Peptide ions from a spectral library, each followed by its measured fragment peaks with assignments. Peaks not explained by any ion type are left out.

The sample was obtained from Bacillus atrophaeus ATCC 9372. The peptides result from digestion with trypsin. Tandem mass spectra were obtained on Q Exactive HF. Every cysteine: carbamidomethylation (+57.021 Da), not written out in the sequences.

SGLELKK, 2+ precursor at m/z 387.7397
(517.333 13) y4
(499.322 6) y4-H2O
(344.222 8) y6++
(315.711 8) y5++
(275.207 5) y2
(258.143 5) b3
(147.113 5) y1
(145.061 11) b2
(130.086 7) y1-NH3
(129.102 25) y1-H2O
(117.066 9) a2
(101.107 3) Imm-K
(86.097 100) Imm-L/I
(84.081 14) Imm-K-NH3
(60.045 18) a1
Probability: 0.90

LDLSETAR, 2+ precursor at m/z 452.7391
(791.385 9) y7
(676.364 15) y6
(563.278 21) y5
(476.247 9) y4
(411.223 5) b4-H2O
(229.117 14) b2
(201.123 17) a2
(175.119 8) y1
(86.097 100) Imm-L/I
Probability: 0.99